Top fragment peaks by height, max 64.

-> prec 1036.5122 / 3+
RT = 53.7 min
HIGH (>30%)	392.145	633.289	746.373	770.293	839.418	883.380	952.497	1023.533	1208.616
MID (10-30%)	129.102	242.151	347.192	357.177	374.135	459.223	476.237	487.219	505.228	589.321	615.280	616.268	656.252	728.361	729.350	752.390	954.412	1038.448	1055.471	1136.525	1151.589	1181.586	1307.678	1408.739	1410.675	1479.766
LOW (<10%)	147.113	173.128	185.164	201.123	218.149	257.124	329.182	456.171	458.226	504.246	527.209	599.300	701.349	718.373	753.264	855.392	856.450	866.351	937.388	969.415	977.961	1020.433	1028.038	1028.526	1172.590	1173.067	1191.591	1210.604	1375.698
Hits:
1) EFDIQIPDDQAENIATVGQAISYIEEAK [99%]
Modified residues: none
Theoretical neutral mass: 3106.4983 Da
Mass error: +5.3 ppm
Explained intensity: 75%
Cleavages seen: 18 of 27
Source protein: Acyl carrier protein (acpP, F0RGQ1)
Location: 50-77
Protein's organism: Cellulophaga lytica
Precursor neutral mass: 3106.515 Da
Residues whose order the peaks leave open: E1-D3, P7-I14
Annotated peaks:
y1 147.113
y2 218.149
y3 347.192
y4 476.237
y5 589.321
y6 752.390
y7 839.418
y8 952.497
y9 1023.533
y10 1151.589
y11 1208.616
y12 1307.678
y13 1408.739
y14 1479.766
y22++ 1181.586
b3 392.145
b4 505.228
b5 633.289
b6 746.373
y1-H2O 129.102
y2-NH3 201.123
y3-H2O 329.182
y4-H2O 458.226
y11-NH3 1191.591
y22-NH3++ 1173.067
b3-H2O 374.135
b4-H2O 487.219
b5-H2O 615.280
b5-NH3 616.268
b6-H2O 728.361
b6-NH3 729.350
b9-H2O 1055.471
a6 718.373
IQ internal 242.151
GQA internal 257.124
DIQ internal 357.177
PDDQ internal 456.171
FDIQ internal 504.246
PDDQA internal 527.209
PDDQAE internal 656.252

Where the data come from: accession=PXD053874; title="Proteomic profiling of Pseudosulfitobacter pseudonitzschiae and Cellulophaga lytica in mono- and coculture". Species listed for the study: Cellulophaga lytica and Pseudosulfitobacter pseudonitzschiae. Cleavage enzyme: trypsin. Recorded with HCD fragmentation (instrument: Orbitrap Exploris 480).